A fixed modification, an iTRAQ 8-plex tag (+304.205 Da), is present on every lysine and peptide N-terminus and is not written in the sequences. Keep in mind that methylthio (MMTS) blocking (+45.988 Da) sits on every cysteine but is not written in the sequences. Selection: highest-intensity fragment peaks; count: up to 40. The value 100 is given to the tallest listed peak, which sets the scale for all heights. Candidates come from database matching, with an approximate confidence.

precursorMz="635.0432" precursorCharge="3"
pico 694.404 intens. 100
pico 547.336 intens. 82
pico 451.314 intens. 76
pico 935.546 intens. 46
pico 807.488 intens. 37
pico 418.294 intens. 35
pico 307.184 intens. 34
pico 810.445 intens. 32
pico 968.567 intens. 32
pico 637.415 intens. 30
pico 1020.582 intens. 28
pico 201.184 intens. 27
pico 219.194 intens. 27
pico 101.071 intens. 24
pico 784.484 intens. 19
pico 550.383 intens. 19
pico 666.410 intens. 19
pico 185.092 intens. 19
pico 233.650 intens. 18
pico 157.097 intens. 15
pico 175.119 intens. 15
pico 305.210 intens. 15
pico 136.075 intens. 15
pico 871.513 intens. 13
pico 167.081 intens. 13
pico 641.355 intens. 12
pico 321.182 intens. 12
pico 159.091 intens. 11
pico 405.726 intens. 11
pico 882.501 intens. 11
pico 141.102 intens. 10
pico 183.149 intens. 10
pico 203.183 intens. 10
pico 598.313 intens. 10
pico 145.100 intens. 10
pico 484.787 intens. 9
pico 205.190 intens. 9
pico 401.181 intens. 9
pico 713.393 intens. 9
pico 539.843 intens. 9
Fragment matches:
- y1 +K, 451.314
- y2 +V, 550.383
- y3 +S, 637.415
- y4 +F, 784.484
- y5 +S, 871.513
- y6 +P, 968.567
- y6^2, 484.787
- b1 +L, 418.294
- b2 +E, 547.336
- b3 +F, 694.404
- b4 +L, 807.488
- b5 +Q, 935.546
- a3, 666.410
- internal PS-28, 157.097
- internal PS-18, 167.081
- internal PS, 185.092
- imm. Q, 101.071
- intact tag, 305.210
First choice: LEFLQPSFSVK
Confidence: near certain
Other contenders: none
Mods: only the fixed ones | Elemental formula: C76[13C]14H143N19[15N]2O23 | Explained intensity: 64% | Cleavages seen: 10 of 10 | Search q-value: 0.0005 | Observed mass: 1902.108 Da | Order taken from the database: none

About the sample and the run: Organism of origin: Triticum aestivum. Sample details: strain: near-isogenic line pair qDSI.4B.1-8; material: flag leaf; time: 7 days after anthesis; fraction: 8. The peptides come from proteins digested with trypsin. Measurements were performed with Q Exactive HF as the instrument.